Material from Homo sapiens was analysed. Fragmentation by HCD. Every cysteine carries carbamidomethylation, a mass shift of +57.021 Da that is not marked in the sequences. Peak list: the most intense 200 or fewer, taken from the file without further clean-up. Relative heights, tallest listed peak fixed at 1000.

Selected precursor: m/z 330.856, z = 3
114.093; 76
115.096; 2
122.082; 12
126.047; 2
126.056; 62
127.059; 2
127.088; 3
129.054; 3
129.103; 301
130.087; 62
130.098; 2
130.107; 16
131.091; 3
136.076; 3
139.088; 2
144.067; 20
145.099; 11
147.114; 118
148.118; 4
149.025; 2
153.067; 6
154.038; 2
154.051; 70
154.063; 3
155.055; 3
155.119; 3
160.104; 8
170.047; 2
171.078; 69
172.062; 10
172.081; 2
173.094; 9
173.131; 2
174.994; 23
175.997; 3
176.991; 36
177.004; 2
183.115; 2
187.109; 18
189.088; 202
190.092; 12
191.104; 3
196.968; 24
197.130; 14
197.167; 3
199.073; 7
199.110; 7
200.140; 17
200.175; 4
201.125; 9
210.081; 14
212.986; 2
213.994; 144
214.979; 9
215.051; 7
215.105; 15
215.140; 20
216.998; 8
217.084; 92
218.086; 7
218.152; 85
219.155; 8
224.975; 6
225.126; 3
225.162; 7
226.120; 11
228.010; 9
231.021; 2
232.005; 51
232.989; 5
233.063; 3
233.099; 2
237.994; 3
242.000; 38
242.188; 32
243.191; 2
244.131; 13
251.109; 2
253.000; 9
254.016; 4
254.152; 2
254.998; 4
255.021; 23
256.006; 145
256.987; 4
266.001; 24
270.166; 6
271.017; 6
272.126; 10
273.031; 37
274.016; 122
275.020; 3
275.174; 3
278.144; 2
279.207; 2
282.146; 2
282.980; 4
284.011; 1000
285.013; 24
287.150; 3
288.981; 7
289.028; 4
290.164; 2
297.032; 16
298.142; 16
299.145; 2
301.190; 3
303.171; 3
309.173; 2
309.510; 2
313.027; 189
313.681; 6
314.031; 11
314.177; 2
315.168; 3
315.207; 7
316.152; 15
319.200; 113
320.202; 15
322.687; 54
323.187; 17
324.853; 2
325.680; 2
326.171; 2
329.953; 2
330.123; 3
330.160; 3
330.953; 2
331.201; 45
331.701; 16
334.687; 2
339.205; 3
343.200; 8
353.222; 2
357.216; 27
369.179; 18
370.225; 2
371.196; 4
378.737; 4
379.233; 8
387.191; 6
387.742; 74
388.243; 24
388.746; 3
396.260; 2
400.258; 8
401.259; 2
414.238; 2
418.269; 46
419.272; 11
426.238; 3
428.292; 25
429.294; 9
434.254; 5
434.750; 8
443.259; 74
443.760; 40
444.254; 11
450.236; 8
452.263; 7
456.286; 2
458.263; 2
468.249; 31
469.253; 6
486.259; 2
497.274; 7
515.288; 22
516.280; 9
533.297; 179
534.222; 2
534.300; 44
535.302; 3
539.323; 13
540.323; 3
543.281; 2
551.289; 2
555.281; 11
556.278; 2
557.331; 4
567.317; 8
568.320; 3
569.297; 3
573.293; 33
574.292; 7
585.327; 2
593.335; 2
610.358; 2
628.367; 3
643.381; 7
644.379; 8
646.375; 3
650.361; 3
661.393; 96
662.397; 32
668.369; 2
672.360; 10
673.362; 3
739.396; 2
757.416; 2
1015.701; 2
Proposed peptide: SELKDVTAK (99%)
Elemental formula: C42H75N11O16
Theoretical neutral mass: 989.5393 Da
Intensity explained: 41%
Protein: HAUS augmin-like complex subunit 8 (HAUS8, Q9BT25)
Organism: Homo sapiens
Stretches of unproven order: none
Matched peaks: 129.103 y1-H2O+ | 130.087 y1-NH3+ | 130.107 y1-H2O+ iso1 | 131.091 y1-NH3+ iso1 | 147.114 y1+ | 148.118 y1+ iso1 | 160.104 y3++ | 189.088 a2+ | 190.092 a2+ iso1 | 199.073 b2-H2O+ | 200.140 y2-H2O+ | 201.125 y2-NH3+ | 217.084 b2+ | 218.086 b2+ iso1 | 218.152 y2+ | 219.155 y2+ iso1 | 278.144 b5-H2O++ | 287.150 b5++ | 298.142 int DVT-H2O | 299.145 int DVT-H2O iso1 | 301.190 y3-H2O+ | 316.152 int DVT | 319.200 y3+ | 320.202 y3+ iso1 | 322.687 y6-NH3++ | 323.187 y6-NH3++ iso1 | 324.853 precursor-H2O+++ | 343.200 int KDV | 357.216 int LKD | 378.737 y7-H2O++ | 379.233 y7-NH3++ | 387.191 int DVTA | 387.742 y7++ | 388.243 y7++ iso1 | 388.746 y7++ iso2 | 400.258 y4-H2O+ | 401.259 y4-H2O+ iso1 | 418.269 y4+ | 419.272 y4+ iso1 | 443.259 y8-H2O++ | 443.760 y8-H2O++ iso1 | 452.263 y8++ | 456.286 int LKDV | 458.263 b4+ | 486.259 int ELKD | 515.288 y5-H2O+ | 533.297 y5+ | 534.300 y5+ iso1 | 535.302 y5+ iso2 | 555.281 b5-H2O+ | 573.293 b5+ | 574.292 b5+ iso1 | 643.381 y6-H2O+ | 661.393 y6+ | 662.397 y6+ iso1 | 672.360 b6+ | 673.362 b6+ iso1